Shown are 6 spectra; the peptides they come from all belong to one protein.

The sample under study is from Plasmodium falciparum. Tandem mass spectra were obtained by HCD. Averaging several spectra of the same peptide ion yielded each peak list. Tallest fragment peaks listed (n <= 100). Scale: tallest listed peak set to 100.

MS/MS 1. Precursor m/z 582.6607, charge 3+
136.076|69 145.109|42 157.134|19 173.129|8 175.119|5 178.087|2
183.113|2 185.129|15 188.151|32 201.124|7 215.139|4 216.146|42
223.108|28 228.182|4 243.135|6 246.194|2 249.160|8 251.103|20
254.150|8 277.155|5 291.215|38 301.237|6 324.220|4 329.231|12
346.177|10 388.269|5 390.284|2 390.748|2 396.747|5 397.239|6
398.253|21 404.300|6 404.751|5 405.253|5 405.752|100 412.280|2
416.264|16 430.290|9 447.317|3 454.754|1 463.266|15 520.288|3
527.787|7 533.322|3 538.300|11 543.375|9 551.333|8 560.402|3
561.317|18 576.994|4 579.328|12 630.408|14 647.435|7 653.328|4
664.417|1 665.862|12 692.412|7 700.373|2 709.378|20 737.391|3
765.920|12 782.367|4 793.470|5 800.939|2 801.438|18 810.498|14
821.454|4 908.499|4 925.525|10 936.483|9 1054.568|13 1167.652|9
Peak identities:
291.22  y1 +K[+144.1021]
447.32  y2 +R
560.40  y3 +L
647.44  y4 +S
324.22  y4 2+
810.50  y5 +Y
405.75  y5 2+
925.53  y6 +D
463.27  y6 2+
1054.57  y7 +E
527.79  y7 2+
1167.65  y8 +L
665.86  y9 2+ +Y
709.38  y10 2+ +S
765.92  y11 2+ +L
216.15  b1 +[+144.1021]-A
329.23  b2 +L
416.26  b3 +S
579.33  b4 +Y
692.41  b5 +L
821.45  b6 +E
936.48  b7 +D
430.29  y2-NH3
543.38  y3-NH3
630.41  y4-NH3
793.47  y5-NH3
396.75  y5-H2O 2+
397.24  y5-NH3 2+
908.50  y6-NH3
454.75  y6-NH3 2+
700.37  y10-H2O 2+
398.25  b3-H2O
561.32  b4-H2O
188.15  a1
301.24  a2
388.27  a3
551.33  a4
664.42  a5
173.13  int LS-CO
183.11  int LS-H2O
201.12  int LS
215.14  int LE-CO
223.11  int SY-CO
243.14  int LE
249.16  int YL-CO
251.10  int SY
277.16  int YL
520.29  int YSLR
136.08  immonium Y
145.11  tag ion
Best hit: [+144.1021]-ALSYLEDYSLRK[+144.1021]
Confidence: secure, 99%

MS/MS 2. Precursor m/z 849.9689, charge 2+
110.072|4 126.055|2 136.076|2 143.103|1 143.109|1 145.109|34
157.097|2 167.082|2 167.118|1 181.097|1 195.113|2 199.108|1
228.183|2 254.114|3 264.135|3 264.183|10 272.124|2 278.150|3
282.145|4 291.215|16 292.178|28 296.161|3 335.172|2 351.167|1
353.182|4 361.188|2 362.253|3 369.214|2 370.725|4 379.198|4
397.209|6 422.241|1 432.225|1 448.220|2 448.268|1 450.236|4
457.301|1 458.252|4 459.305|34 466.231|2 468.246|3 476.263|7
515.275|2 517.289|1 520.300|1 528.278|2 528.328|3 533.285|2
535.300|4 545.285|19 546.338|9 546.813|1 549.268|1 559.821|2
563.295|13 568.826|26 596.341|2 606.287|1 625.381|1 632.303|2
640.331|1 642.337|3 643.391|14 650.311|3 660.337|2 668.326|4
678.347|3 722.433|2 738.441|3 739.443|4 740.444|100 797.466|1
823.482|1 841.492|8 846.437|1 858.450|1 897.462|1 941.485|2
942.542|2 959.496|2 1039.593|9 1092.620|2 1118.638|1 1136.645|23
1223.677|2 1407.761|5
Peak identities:
291.22  y1 +K[+144.1021]
362.25  y2 +A
459.31  y3 +P
546.34  y4 +S
643.39  y5 +P
740.44  y6 +P
841.49  y7 +T
942.54  y8 +T
1039.59  y9 +P
520.30  y9 2+
1136.65  y10 +P
568.83  y10 2+
1223.68  y11 +S
1407.76  y13 +PS
292.18  b1 +[+144.1021]-F
476.26  b3 +PS
563.30  b4 +S
858.45  b7 +PPT
959.50  b8 +T
528.33  y4-H2O
625.38  y5-H2O
722.43  y6-H2O
823.48  y7-H2O
1118.64  y10-H2O
559.82  y10-H2O 2+
458.25  b3-H2O
545.29  b4-H2O
642.34  b5-H2O
941.49  b8-H2O
264.18  a1
448.27  a3
535.30  a4
167.12  int PP-CO
181.10  int PT-H2O
195.11  int PP
199.11  int PT
254.11  int PSS-H2O
264.14  int SPP-H2O
272.12  int PSS
278.15  int PPT-H2O
282.15  int SPP
296.16  int PPT
353.18  int PSPA
379.20  int PPSP
397.21  int PPTT
450.24  int PPSPA
466.23  int PSSPP
145.11  tag ion
Best hit: [+144.1021]-FPSSPPTTPPSPAK[+144.1021]
Confidence: secure, 99%

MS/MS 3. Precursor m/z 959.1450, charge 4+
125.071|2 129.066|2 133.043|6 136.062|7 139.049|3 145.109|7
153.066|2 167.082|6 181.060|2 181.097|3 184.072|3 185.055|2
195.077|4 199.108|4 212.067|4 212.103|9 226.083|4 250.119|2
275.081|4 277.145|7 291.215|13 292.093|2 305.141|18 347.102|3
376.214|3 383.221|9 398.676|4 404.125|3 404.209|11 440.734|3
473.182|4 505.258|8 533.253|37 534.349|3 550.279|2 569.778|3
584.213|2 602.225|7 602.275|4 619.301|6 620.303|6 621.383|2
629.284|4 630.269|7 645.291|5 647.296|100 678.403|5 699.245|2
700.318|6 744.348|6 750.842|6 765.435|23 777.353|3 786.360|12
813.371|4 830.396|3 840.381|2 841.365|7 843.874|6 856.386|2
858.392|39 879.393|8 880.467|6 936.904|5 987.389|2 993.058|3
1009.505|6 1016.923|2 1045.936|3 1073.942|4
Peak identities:
291.22  y1 +K[+144.1021]
534.35  y3 +SR
621.38  y4 +S
678.40  y5 +G
765.44  y6 +S
383.22  y6 2+
880.47  y7 +D
440.73  y7 2+
1009.51  y8 +E
505.26  y8 2+
569.78  y9 2+ +E
620.30  y10 2+ +T
700.32  y11 2+ +C[+57.0215]
750.84  y12 2+ +T
786.36  y13 2+ +A
843.87  y14 2+ +D
879.39  y15 2+ +A
936.90  y16 2+ +D
1016.92  y17 2+ +C[+57.0215]
1073.94  y19 2+ +GG
305.14  b1 +[+144.1021]-C[+57.0215]
404.21  b2 +V
533.25  b3 +E
647.30  b4 +N
744.35  b5 +P
858.39  b6 +N
777.35  y13-H2O 2+
629.28  b4-H2O
630.27  b4-NH3
840.38  b6-H2O
841.37  b6-NH3
277.15  a1
376.21  a2
619.30  a4
830.40  a6
181.10  int PT-H2O
199.11  int PT
212.10  int NP
275.08  int C[+57.0215]N
347.10  int C[+57.0215]DA
404.13  int C[+57.0215]NE
473.18  int NPTC[+57.0215]
602.23  int PTC[+57.0215]NE
133.04  immonium C(cam)
145.11  tag ion
Best hit: [+144.1021]-C[+57.0215]VENPNPTC[+57.0215]NENNGGC[+57.0215]DADATC[+57.0215]TEEDSGSSRK[+144.1021]
Confidence: secure, 99%

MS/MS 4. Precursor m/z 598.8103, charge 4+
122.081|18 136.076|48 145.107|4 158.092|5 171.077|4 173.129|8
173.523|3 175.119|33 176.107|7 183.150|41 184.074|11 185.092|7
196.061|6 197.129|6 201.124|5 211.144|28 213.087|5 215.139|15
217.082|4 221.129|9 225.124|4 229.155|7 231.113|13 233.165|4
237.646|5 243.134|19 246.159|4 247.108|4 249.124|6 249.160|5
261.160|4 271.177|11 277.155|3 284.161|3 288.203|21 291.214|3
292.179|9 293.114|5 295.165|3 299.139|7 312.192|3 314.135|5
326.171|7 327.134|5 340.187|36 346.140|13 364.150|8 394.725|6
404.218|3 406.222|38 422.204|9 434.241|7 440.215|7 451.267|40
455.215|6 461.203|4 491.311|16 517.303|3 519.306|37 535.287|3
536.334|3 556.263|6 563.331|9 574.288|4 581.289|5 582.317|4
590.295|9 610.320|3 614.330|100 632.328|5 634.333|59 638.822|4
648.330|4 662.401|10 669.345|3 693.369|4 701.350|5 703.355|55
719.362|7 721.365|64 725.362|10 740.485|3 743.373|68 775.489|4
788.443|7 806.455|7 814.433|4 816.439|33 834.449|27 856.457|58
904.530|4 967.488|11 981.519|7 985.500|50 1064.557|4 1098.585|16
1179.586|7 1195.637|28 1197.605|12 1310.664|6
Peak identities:
175.12  y1 +R
288.20  y2 +L
451.27  y3 +Y
614.33  y4 +Y
743.37  y5 +E
856.46  y6 +L
985.50  y7 +E
1098.59  y8 +L
1195.64  y9 +P
1310.66  y10 +D
292.18  b1 +[+144.1021]-F
406.22  b2 +N
519.31  b3 +I
634.33  b4 +D
721.37  b5 +S
834.45  b6 +L
981.52  b7 +F
158.09  y1-NH3
271.18  y2-NH3
434.24  y3-NH3
725.36  y5-H2O
967.49  y7-H2O
703.36  b5-H2O
816.44  b6-H2O
1064.56  b8-H2O
1179.59  b9-H2O
491.31  a3
693.37  a5
806.46  a6
173.13  int SL-CO
183.15  int PL-CO
185.09  int DP-CO
201.12  int SL
211.14  int PL
213.09  int DP
215.14  int LE-CO
217.08  int TD
221.13  int FT-CO
225.12  int LE-H2O
231.11  int FT-H2O
233.17  int LF-CO
243.13  int LE
249.12  int FT
249.16  int YL-CO
261.16  int LF
277.16  int YL
293.11  int EY
299.14  int YY-CO
314.14  int TDP
326.17  int DPL
327.13  int YY
340.19  int PLE
346.14  int FTD-H2O
364.15  int FTD
440.22  int YYL
455.22  int DPLE
461.20  int FTDP
582.32  int PLELE
136.08  immonium Y
145.11  tag ion
Best hit: [+144.1021]-FNIDSLFTDPLELEYYLR
Confidence: secure, 99%

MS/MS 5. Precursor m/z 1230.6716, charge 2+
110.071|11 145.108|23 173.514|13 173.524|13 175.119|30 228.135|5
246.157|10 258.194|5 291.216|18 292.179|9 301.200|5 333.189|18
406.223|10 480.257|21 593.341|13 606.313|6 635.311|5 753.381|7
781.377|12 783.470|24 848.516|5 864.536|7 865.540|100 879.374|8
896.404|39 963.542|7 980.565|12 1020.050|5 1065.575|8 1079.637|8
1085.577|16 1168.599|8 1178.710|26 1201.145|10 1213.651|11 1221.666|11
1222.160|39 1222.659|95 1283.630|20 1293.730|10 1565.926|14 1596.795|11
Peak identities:
175.12  y1 +R
246.16  y2 +A
333.19  y3 +S
480.26  y4 +F
593.34  y5 +I
865.54  y6 +K[+144.1021]
980.57  y7 +D
1079.64  y8 +V
1178.71  y9 +V
1293.73  y10 +D
1565.93  y11 +K[+144.1021]
783.47  y11 2+
292.18  b1 +[+144.1021]-F
406.22  b2 +N
781.38  b5 +NNF
848.52  y6-NH3
963.54  y7-NH3
753.38  a5
1221.67  p-H2O 2+
1222.16  p-NH3 2+
145.11  tag ion
1222.66  p-NH3 2+ M+1
Best hit: [+144.1021]-FNNNFNK[+144.1021]DVVDK[+144.1021]IFSAR
Confidence: secure, 99%

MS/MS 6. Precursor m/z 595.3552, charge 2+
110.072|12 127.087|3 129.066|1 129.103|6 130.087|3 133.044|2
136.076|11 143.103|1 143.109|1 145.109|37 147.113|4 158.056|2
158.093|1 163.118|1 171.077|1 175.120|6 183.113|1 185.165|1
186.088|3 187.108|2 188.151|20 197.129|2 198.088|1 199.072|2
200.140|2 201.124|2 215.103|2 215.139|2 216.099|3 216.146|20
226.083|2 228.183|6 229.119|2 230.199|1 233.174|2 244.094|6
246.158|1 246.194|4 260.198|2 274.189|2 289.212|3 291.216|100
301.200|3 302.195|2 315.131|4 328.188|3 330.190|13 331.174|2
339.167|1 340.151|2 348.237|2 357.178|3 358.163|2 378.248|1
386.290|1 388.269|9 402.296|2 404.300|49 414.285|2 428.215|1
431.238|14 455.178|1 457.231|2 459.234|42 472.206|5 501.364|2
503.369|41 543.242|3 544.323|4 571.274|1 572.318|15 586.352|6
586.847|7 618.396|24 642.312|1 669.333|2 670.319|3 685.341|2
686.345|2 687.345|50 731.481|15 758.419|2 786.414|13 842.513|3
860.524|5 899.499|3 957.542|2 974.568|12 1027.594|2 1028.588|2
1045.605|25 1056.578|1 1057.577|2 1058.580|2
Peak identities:
291.22  y1 +K[+144.1021]
404.30  y2 +L
503.37  y3 +V
618.40  y4 +D
731.48  y5 +L
860.52  y6 +E
974.57  y7 +N
216.15  b1 +[+144.1021]-A
330.19  b2 +N
459.23  b3 +E
572.32  b4 +L
687.35  b5 +D
786.41  b6 +V
899.50  b7 +L
274.19  y1-NH3
386.29  y2-H2O
842.51  y6-H2O
957.54  y7-NH3
669.33  b5-H2O
670.32  b5-NH3
188.15  a1
302.20  a2
431.24  a3
544.32  a4
758.42  a6
586.35  p-H2O 2+
586.85  p-NH3 2+
187.11  int DV-CO
201.12  int LD-CO
215.10  int DV
216.10  int NE-CO
226.08  int NE-H2O
229.12  int LD
244.09  int NE
328.19  int LDV
339.17  int NEL-H2O
340.15  int ELD-H2O
357.18  int NEL
358.16  int ELD
457.23  int ELDV
472.21  int NELD
145.11  tag ion
Best hit: [+144.1021]-ANELDVLK[+144.1021]
Confidence: secure, 99%

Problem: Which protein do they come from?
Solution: Merozoite surface protein 1 (MSP1, Q8I0U8).